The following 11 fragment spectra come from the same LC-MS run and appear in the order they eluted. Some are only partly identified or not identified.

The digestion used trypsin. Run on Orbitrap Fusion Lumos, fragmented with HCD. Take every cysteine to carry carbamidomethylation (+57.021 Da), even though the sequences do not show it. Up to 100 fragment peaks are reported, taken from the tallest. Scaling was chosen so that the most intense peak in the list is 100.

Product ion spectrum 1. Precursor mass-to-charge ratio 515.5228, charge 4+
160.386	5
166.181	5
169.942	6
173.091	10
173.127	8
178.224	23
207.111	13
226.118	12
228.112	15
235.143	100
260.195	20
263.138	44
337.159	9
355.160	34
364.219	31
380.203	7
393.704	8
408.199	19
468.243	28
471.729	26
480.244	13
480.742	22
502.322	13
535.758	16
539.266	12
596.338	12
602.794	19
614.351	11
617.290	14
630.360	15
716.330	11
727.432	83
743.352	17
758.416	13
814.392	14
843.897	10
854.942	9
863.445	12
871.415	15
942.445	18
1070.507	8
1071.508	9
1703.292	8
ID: VYAGAAHPHTAQQPQELKI
Assignment confidence: 90%
Order taken from the database: V1-Y2, G4-Q12, P14-Q15, K18-I19
Fragment matches:
m/z 173.09: internal TA
m/z 226.12: internal QP
m/z 235.14: a2
m/z 260.20: y2
m/z 263.14: b2
m/z 337.16: internal GAAH
m/z 355.16: internal PQE
m/z 364.22: y6 2+
m/z 468.24: internal PQEL
m/z 502.32: y4
m/z 596.34: internal PQELK
m/z 602.79: b12 2+
m/z 727.43: y6
m/z 843.90: b16 2+
m/z 854.94: y16-NH3 2+
m/z 863.45: y16 2+

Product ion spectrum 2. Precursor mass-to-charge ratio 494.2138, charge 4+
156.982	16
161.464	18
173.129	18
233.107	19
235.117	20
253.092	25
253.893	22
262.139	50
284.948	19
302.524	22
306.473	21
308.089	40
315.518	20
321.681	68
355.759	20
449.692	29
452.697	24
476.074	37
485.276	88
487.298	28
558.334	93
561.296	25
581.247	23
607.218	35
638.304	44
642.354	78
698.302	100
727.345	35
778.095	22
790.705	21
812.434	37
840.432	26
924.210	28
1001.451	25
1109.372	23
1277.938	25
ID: FSDTQPHCPEHWGGYR
Assignment confidence: 90%
Order taken from the database: F1-Q5, P6-H7, P9-H11, W12-R16
Fragment matches:
m/z 581.25: y9 2+
m/z 638.30: y5
m/z 698.30: y11 2+
m/z 1001.45: y8

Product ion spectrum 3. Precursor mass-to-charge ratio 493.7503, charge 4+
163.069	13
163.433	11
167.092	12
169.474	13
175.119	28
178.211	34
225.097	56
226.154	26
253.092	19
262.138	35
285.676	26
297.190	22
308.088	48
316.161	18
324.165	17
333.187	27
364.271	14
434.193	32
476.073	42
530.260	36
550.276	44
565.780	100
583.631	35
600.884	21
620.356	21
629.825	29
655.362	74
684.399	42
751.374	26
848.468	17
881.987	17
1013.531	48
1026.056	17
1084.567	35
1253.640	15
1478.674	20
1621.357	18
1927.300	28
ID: SHVFGWKAEEAVENGRR
Assignment confidence: 90%
Order taken from the database: S1-H2, G5-W6, E9-R16
Fragment matches:
m/z 175.12: y1
m/z 225.10: b2
m/z 324.17: b3
m/z 530.26: y9 2+
m/z 550.28: y14 3+
m/z 565.78: y10 2+
m/z 629.83: y11 2+
m/z 751.37: y13 2+

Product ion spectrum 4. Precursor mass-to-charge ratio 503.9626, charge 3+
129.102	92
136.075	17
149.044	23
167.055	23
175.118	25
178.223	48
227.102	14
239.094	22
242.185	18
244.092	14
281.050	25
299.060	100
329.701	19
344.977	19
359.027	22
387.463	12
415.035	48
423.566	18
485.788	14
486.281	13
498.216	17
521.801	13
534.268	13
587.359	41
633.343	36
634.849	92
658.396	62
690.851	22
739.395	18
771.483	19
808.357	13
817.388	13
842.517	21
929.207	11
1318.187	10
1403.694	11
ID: KLPEAEALAAVNKR
Assignment confidence: 99%
Order taken from the database: K1-L2, P3-E4, A10-K13
Fragment matches:
m/z 175.12: y1
m/z 242.19: b2
m/z 329.70: y6 2+
m/z 423.57: y12 3+
m/z 486.28: y9 2+
m/z 498.22: internal PEAEA
m/z 521.80: y10 2+
m/z 587.36: y5
m/z 634.85: y12 2+
m/z 658.40: y6
m/z 739.40: b7
m/z 771.48: y7
m/z 842.52: y8

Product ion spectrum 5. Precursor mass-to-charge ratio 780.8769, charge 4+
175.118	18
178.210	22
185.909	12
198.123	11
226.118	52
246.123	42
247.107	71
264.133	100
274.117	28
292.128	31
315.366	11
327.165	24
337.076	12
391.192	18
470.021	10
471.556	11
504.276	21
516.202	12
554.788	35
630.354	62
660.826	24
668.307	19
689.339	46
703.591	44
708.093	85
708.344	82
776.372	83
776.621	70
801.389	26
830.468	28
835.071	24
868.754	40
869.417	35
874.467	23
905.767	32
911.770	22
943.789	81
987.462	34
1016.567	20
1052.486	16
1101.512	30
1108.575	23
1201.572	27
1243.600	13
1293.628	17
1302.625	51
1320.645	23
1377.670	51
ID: QYPQTTTVVEGHTDSVGPDAYNQKLSER
Assignment confidence: 90%
Order taken from the database: Q1-Y2, P3-Q4, T7-V8, V9-E10, G11-V16, P18-D19, A20-Y21, N22-K24, S26-E27
Fragment matches:
m/z 175.12: y1
m/z 198.12: internal PQ-CO
m/z 226.12: internal PQ
m/z 264.13: a2
m/z 274.12: b2-H2O
m/z 292.13: b2
m/z 327.17: internal PQT
m/z 391.19: y3
m/z 504.28: y4
m/z 554.79: y9 2+
m/z 660.83: y11 2+
m/z 689.34: y12 2+
m/z 708.09: y26 4+
m/z 708.34: y26 4+ isotope
m/z 776.37: parent-H2O 4+
m/z 776.62: parent-NH3 4+
m/z 801.39: y22 3+
m/z 835.07: y23 3+
m/z 868.75: y24 3+
m/z 874.47: y7
m/z 943.79: y26 3+
m/z 987.46: y18 2+
m/z 1101.51: y20 2+
m/z 1108.58: y9
m/z 1201.57: y22 2+
m/z 1243.60: y23-NH3 2+
m/z 1293.63: y24-H2O 2+
m/z 1302.63: y24 2+
m/z 1320.65: y11
m/z 1377.67: y12

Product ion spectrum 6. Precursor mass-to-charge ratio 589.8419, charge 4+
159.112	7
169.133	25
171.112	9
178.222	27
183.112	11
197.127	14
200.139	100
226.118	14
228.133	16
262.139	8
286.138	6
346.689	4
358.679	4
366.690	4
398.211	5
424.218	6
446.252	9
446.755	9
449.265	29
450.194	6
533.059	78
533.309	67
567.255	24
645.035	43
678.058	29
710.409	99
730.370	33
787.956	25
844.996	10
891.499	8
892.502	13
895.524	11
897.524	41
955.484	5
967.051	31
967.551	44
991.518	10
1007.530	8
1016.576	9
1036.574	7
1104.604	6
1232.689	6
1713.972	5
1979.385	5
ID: NIPVGSTIHGIELKPGKGAQIAR
Assignment confidence: 60%
Fragment matches:
m/z 169.13: internal PV-CO
m/z 171.11: internal GI
m/z 197.13: internal PV
m/z 200.14: a2
m/z 228.13: b2
m/z 449.27: y9 2+
m/z 533.06: y21 4+
m/z 533.31: y21 4+ isotope
m/z 645.04: y19 3+
m/z 678.06: y20 3+
m/z 710.41: y21 3+
m/z 787.96: y15 2+
m/z 891.50: b18-NH3 2+
m/z 897.52: y9
m/z 967.05: y19 2+
m/z 967.55: y19 2+ isotope
m/z 1016.58: y20 2+

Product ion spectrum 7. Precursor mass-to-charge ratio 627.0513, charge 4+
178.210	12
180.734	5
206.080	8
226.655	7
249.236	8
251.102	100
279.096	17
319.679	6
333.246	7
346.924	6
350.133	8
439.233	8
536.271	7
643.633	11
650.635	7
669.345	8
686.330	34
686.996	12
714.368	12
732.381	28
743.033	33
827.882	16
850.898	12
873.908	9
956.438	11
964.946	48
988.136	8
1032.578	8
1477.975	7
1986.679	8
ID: DYAVKPMNCPCHVQVFNQGLK
Assignment confidence: 90%
Order taken from the database: D1-Y2, P6-M7, N8-H12, V13-K21
Fragment matches:
m/z 251.10: a2
m/z 279.10: b2
m/z 350.13: b3
m/z 643.63: y16 3+
m/z 686.33: y17 3+
m/z 743.03: y19 3+
m/z 850.90: y14 2+
m/z 956.44: y16-NH3 2+
m/z 964.95: y16 2+
m/z 1032.58: y9

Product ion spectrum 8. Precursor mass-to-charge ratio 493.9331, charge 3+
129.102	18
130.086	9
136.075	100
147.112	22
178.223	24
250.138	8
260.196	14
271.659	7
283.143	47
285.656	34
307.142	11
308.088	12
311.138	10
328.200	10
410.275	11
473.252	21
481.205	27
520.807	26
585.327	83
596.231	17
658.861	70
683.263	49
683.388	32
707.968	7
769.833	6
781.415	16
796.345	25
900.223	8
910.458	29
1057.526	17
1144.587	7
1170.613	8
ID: YFEGRPVIEELK
Assignment confidence: 90%
Order taken from the database: G4-E10
Fragment matches:
m/z 129.10: y1-H2O
m/z 130.09: y1-NH3
m/z 136.08: imm Y
m/z 147.11: y1
m/z 260.20: y2
m/z 283.14: a2
m/z 311.14: b2
m/z 520.81: y9 2+
m/z 585.33: y10 2+
m/z 658.86: y11 2+
Apparently also in the isolation window: CLKAPILSDSSCK [z=3] - y2 307.14, b4 473.25, y4 481.21, y5 596.23, y6 683.26, b6 683.39, y7 796.35

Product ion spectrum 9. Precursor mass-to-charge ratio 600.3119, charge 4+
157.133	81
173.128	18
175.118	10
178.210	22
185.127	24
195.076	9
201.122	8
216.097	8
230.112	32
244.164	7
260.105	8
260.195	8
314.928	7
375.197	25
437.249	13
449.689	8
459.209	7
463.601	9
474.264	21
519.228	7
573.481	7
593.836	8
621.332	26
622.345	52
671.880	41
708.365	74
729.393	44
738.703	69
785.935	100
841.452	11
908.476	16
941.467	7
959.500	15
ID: AIESDGFKSLKEGQTVSFVAER
Assignment confidence: 90%
Order taken from the database: A1-I2, E3-Q14, T15-V16, A20-E21
Fragment matches:
m/z 157.13: a2
m/z 173.13: internal SL-CO
m/z 175.12: y1
m/z 185.13: b2
m/z 201.12: internal SL
m/z 230.11: internal QT
m/z 375.20: y3
m/z 474.26: y4
m/z 621.33: y5
m/z 708.37: y6
m/z 738.70: y20 3+
m/z 908.48: y8

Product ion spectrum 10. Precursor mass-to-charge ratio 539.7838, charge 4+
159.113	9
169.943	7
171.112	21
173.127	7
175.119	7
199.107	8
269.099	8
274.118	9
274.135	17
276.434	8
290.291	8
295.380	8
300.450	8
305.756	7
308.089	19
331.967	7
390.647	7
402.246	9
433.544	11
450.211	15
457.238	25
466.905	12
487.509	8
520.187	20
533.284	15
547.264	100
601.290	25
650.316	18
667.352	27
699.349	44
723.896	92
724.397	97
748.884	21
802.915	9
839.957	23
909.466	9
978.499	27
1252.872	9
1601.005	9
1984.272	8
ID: TPALCLHGVHDPVVIPSMGR
Assignment confidence: 90%
Order taken from the database: T1-P2, A3-D11, S17-G19
Fragment matches:
m/z 171.11: a2
m/z 175.12: y1
m/z 199.11: b2
m/z 274.14: y5 2+
m/z 433.54: b12 3+
m/z 450.21: y4
m/z 547.26: y5
m/z 601.29: b11 2+
m/z 699.35: b13 2+
m/z 748.88: b14 2+

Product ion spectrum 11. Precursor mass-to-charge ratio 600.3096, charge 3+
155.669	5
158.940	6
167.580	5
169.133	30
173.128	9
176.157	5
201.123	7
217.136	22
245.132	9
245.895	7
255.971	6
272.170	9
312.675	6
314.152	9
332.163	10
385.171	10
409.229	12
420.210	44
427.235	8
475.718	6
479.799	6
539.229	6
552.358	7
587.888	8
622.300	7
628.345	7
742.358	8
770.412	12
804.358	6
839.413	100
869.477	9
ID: LMSLIDSSIPGFEHPR
Assignment confidence: 90%
Order taken from the database: L1-M2, L4-I9, G11-E13, P15-R16
Fragment matches:
m/z 173.13: internal SL-CO
m/z 201.12: internal SL
m/z 217.14: a2
m/z 245.13: b2
m/z 272.17: y2
m/z 314.15: b3-H2O
m/z 332.16: b3
m/z 409.23: y3
m/z 420.21: y7 2+
m/z 427.24: b4-H2O
m/z 742.36: y6
m/z 839.41: y7